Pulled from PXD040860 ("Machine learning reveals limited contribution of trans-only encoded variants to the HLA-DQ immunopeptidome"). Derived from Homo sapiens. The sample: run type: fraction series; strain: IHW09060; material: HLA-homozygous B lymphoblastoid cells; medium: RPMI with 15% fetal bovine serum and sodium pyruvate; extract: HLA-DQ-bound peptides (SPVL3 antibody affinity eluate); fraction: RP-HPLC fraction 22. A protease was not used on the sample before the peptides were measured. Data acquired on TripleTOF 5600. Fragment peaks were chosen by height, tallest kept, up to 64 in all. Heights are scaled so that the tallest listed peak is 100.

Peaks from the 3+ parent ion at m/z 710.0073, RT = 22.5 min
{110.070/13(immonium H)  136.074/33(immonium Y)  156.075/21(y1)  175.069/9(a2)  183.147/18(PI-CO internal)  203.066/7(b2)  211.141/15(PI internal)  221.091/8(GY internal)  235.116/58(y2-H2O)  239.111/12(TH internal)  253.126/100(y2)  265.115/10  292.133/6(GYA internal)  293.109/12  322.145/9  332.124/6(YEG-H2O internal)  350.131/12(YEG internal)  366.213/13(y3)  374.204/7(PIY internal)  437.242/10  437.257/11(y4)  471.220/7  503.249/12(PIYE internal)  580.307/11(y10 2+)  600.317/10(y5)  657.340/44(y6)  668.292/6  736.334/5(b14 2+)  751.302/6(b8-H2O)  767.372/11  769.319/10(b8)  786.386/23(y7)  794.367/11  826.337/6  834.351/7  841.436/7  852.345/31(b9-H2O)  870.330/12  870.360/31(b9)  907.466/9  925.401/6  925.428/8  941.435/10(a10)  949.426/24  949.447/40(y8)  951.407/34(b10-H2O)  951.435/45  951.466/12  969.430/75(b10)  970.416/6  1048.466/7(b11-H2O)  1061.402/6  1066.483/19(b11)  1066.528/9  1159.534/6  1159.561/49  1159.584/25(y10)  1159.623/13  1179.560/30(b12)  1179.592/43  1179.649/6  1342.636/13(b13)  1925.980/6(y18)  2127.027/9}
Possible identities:
* DSGDGVTHTVPIYEGYALPH [0.99]
Modifications: none
Elemental formula: C95H138N24O32
Mass error: +4.3 ppm
Explained intensity: 69%
Cleavages seen: 13 of 19
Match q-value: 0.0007
Precursor neutral mass: 2127.000 Da